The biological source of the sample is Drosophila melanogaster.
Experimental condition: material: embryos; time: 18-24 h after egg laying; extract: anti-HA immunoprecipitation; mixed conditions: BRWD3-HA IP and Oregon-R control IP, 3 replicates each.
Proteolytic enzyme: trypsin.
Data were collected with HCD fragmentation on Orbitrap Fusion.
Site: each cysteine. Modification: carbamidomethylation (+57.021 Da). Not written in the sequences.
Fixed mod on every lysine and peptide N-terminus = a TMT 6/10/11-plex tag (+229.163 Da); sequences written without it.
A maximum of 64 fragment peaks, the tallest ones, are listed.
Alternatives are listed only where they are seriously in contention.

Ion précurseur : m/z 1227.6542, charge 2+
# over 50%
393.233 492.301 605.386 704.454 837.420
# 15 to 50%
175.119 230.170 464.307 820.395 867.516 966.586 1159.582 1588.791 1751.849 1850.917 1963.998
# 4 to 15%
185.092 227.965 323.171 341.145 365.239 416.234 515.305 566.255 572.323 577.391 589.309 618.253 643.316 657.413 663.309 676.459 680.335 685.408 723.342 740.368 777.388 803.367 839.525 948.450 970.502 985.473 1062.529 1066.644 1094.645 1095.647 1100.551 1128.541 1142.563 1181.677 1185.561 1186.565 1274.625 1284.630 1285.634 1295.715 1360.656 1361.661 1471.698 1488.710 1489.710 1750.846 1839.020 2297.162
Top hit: YVIVYVQSNPPQPPPQQDR, 99%
Chemical formula: C109[13C]4H173N28[15N]O32
Precursor error: +1.3 ppm
Share of listed intensity explained: 77%
Bond coverage: 14 of 18
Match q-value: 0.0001
Species: Drosophila melanogaster
Neutral mass: 2453.294 Da
Order not fixed by the main ion series: P11-Q12, P15-D18
Peak labels:
175.119 y1 +R
643.316 y5
740.368 y6 +P
837.420 y7 +P
1062.529 y9 +PQ
1159.582 y10 +P
1360.656 y12 +SN
1488.710 y13 +Q
1750.846 y15 +YV
393.233 b1 +Y
492.301 b2 +V
605.386 b3 +I
704.454 b4 +V
867.516 b5 +Y
966.586 b6 +V
1094.645 b7 +Q
1181.677 b8 +S
1295.715 b9 +N
723.342 y6-NH3
820.395 y7-NH3
948.450 y8-NH3
1142.563 y10-NH3
1471.698 y13-NH3
365.239 a1
464.307 a2
577.391 a3
676.459 a4
839.525 a5
1066.644 a7
323.171 int PPQ
566.255 int PPQQD
663.309 int PPPQQD
230.170 cleaved tag
1095.647 b7 iso1
1489.710 y13 iso1
1751.849 y15 iso1